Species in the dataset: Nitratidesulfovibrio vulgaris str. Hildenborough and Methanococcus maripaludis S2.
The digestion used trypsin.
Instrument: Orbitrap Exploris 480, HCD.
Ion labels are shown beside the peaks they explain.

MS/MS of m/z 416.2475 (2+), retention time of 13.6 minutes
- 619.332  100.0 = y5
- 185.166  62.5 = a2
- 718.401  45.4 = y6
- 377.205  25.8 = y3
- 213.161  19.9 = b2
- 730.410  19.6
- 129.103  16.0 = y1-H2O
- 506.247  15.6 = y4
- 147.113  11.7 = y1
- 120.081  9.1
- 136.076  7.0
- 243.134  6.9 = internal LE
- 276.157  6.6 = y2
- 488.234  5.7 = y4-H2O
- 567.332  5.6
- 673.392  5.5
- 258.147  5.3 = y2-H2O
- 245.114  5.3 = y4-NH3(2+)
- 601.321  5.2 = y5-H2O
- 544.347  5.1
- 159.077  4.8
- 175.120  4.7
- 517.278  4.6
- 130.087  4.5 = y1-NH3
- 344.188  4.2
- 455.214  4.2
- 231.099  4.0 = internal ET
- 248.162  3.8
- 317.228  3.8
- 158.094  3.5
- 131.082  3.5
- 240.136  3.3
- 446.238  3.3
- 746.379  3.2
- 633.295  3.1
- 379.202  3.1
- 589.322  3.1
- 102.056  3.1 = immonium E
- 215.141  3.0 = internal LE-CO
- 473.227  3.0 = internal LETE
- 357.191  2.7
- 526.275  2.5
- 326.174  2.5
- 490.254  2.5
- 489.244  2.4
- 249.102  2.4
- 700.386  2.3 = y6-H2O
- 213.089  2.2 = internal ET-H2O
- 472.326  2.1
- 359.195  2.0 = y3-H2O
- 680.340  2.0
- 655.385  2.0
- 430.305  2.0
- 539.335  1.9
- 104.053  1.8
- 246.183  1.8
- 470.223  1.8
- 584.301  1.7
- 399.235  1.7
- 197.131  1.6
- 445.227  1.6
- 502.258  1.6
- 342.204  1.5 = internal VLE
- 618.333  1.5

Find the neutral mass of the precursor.
830.480 Da = 2 × (m/z − 1.00728).

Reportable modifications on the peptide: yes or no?
The answer is no.

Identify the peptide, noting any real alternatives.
{"IVLETEK": "99%"}

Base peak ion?
For m/z 619.332, the assignment is y5: the last 5 residues (LETEK), charge 1+.

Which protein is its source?
S-adenosylmethionine synthase (mat, P0CW63, Methanococcus maripaludis), residues 179 to 185.

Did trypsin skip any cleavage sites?
No missed sites.